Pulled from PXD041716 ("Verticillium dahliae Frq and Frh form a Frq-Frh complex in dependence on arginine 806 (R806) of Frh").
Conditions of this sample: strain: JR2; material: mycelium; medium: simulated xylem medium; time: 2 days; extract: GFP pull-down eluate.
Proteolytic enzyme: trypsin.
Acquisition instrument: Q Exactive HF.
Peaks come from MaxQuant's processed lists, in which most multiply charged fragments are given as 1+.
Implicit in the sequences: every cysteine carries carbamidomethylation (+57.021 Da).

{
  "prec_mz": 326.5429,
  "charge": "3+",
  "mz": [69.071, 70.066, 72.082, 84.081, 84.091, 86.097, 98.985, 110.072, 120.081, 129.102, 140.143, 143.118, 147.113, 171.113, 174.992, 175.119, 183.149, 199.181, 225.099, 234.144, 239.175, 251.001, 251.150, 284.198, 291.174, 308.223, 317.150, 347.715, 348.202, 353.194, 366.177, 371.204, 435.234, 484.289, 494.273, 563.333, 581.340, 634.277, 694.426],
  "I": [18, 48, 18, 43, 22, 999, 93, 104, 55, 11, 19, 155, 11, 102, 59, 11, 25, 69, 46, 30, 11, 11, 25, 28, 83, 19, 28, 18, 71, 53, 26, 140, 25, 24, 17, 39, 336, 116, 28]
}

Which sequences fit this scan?
1. LGLIPLHSK	99%

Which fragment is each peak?
86.097 (imm(L/I)), 581.340 (y5), 143.118 (a2), 371.204 (y3), 110.072 (imm(H)), 171.113 (b2), 291.174 (y5^2+), 348.202 (int PLH), 353.194 (y3-H2O), 70.066 (imm(P)), 225.099 (int HS), 84.081 (imm(K-NH3)), 563.333 (y5-H2O), 234.144 (y2), 694.426 (y6), 284.198 (b3), 251.150 (int LH), 435.234 (int PLHS), 484.289 (y4), 347.715 (y6^2+), 147.113 (y1), 129.102 (y1-H2O)

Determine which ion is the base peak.
That peak, m/z 86.097, is imm(L/I): the immonium ion of leucine or isoleucine.